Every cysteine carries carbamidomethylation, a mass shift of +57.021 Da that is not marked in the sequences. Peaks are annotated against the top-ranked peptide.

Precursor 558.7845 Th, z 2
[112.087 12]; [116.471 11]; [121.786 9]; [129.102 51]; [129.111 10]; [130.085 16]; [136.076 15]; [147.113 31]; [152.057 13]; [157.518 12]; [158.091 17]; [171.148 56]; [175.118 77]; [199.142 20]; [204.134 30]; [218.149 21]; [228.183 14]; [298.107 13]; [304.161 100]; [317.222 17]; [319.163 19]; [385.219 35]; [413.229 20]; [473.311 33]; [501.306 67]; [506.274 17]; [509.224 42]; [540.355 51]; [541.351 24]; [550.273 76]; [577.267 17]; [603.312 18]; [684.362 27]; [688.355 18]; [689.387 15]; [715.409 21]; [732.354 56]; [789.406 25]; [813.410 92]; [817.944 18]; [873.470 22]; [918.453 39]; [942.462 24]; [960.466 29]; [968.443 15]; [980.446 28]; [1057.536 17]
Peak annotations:
112.087	imm. R-NH3
129.111	a1
158.091	y1-NH3
175.118	y1
304.161	y2
385.219	b3
550.273	parent-NH3^2
603.312	y5
684.362	b6
732.354	y6
813.410	b7
942.462	b8
960.466	y8
Proposed sequence: RLDEAVEER (confident)
Formula: C45H77N15O18; Calculated mass: 1115.5571 Da; Share of listed intensity explained: 41%; Cleavages seen: 6 of 8; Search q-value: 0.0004; Protein: Serine/threonine protein phosphatase 2A 57 kDa regulatory subunit B' alpha isoform (B'ALPHA, O04375)

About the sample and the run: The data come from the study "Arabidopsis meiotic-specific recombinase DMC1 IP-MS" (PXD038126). Derived from Arabidopsis thaliana. The study searched for regulators of the meiotic recombinase DMC1 stability in Arabidopsis by anti-FLAG immunoprecipitation-mass spectrometry of DMC1-FLAG transgenic plants, with empty-vector (FLAG) plants used to remove background interactors. Candidate interactors were analysed for GO enrichment and DMC1 ubiquitination sites were mapped. Sample details: treatment: anti-FLAG immunoprecipitation. Cleaved with trypsin. The peptide ions were fragmented by HCD; the mass spectrometer was Orbitrap Fusion Lumos.